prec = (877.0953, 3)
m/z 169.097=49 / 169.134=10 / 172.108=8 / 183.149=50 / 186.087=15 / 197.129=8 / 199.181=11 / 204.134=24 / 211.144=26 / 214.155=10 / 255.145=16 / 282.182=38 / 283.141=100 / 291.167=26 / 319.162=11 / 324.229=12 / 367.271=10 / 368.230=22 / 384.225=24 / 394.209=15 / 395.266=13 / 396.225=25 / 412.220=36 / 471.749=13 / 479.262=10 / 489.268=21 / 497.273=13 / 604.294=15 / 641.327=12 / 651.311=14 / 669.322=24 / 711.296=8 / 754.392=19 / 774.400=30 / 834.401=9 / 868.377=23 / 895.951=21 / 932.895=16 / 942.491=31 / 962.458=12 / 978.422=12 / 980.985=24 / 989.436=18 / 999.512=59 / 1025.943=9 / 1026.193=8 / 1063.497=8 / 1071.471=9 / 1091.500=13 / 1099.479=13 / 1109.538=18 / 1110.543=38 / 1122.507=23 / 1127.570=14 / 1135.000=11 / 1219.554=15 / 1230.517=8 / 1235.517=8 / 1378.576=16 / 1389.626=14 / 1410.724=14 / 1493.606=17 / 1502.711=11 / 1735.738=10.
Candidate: GPSGLP(+15.99)GSP(+15.99)GP(+15.99)P(+15.99)GPP(+15.99)GIQGPAGLDGLDGK
How sure: moderate, 70%
Fragment assignments:
m/z 169.097=49 <int. PA> / 169.134=10 <none> / 172.108=8 <none> / 183.149=50 <none> / 186.087=15 <int. QG> / 197.129=8 <none> / 199.181=11 <none> / 204.134=24 <y2> / 211.144=26 <none> / 214.155=10 <none> / 255.145=16 <none> / 282.182=38 <none> / 283.141=100 <int. QGP> / 291.167=26 <none> / 319.162=11 <y3> / 324.229=12 <none> / 367.271=10 <none> / 368.230=22 <none> / 384.225=24 <a5> / 394.209=15 <b5-H2O> / 395.266=13 <none> / 396.225=25 <int. IQGP> / 412.220=36 <b5> / 471.749=13 <y10++> / 479.262=10 <none> / 489.268=21 <y5> / 497.273=13 <none> / 604.294=15 <y6> / 641.327=12 <a8> / 651.311=14 <b8-H2O> / 669.322=24 <b8> / 711.296=8 <none> / 754.392=19 <y16++> / 774.400=30 <y8> / 834.401=9 <none> / 868.377=23 <none> / 895.951=21 <y19++> / 932.895=16 <none> / 942.491=31 <y10> / 962.458=12 <none> / 978.422=12 <none> / 980.985=24 <y21++> / 989.436=18 <none> / 999.512=59 <y11> / 1025.943=9 <none> / 1026.193=8 <none> / 1063.497=8 <none> / 1071.471=9 <none> / 1091.500=13 <none> / 1099.479=13 <none> / 1109.538=18 <y24++> / 1110.543=38 <y12-NH3> / 1122.507=23 <b13> / 1127.570=14 <y12> / 1135.000=11 <none> / 1219.554=15 <b14> / 1230.517=8 <none> / 1235.517=8 <none> / 1378.576=16 <none> / 1389.626=14 <b16> / 1410.724=14 <y15> / 1493.606=17 <none> / 1502.711=11 <b17> / 1735.738=10 <none>.

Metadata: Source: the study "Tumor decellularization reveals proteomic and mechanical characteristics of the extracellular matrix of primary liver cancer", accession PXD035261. Organism of origin: Homo sapiens. The digestion used trypsin. The mass spectrometer used was Orbitrap Fusion Lumos, with HCD as the fragmentation method.